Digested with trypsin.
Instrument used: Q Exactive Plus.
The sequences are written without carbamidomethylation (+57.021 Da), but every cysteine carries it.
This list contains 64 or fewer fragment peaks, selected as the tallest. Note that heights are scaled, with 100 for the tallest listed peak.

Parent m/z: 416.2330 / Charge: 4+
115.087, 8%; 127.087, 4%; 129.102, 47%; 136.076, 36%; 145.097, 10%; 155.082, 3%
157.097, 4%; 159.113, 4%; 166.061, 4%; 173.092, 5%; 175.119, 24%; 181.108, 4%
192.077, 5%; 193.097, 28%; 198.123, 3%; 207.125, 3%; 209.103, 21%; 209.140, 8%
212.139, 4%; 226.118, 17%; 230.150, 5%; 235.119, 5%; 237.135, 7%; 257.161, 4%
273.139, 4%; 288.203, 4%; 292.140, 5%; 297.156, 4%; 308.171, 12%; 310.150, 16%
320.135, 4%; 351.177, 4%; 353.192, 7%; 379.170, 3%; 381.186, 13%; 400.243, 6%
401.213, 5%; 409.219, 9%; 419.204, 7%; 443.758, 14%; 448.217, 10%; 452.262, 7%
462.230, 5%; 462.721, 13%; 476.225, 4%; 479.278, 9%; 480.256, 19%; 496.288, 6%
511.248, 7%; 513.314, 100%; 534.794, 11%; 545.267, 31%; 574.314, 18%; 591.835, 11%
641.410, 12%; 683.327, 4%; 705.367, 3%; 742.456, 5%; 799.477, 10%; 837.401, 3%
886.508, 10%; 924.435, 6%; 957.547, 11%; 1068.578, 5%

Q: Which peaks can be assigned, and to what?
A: y1 +R 175.119 | y2 +L 288.203 | y4 +PQ 513.314 | y4^2 257.161 | y5 +K 641.410 | y6 +T 742.456 | y7 +G 799.477 | y7^2 400.243 | y8 +S 886.508 | y8^2 443.758 | y9 +A 957.547 | y9^2 479.278 | y11^2 +PQ 591.835 | b2 +AT 173.092 | b4 +AH 381.186 | b5 +V 480.256 | b7 +PQ 705.367 | y4-NH3 496.288 | y10-NH3 1068.578 | y10-NH3^2 534.794 | b2-H2O 155.082 | b3-H2O 226.118 | a2 145.097 | a4 353.192 | a5 452.262 | internal-AH-CO 181.108 | internal-AH 209.103 | internal-HV-CO 209.140 | internal-TK-H2O 212.139 | internal-TK 230.150 | internal-HV 237.135 | internal-TAH-H2O 292.140 | internal-PQA 297.156 | internal-AHV 308.171 | internal-TAH 310.150 | internal-TAHV 409.219

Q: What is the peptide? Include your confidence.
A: ATAHVPQASGTKPQLR
Confidence: confident

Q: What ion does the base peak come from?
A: m/z 513.314 corresponds to y4, i.e. the last 4 residues (PQLR), charge 1+.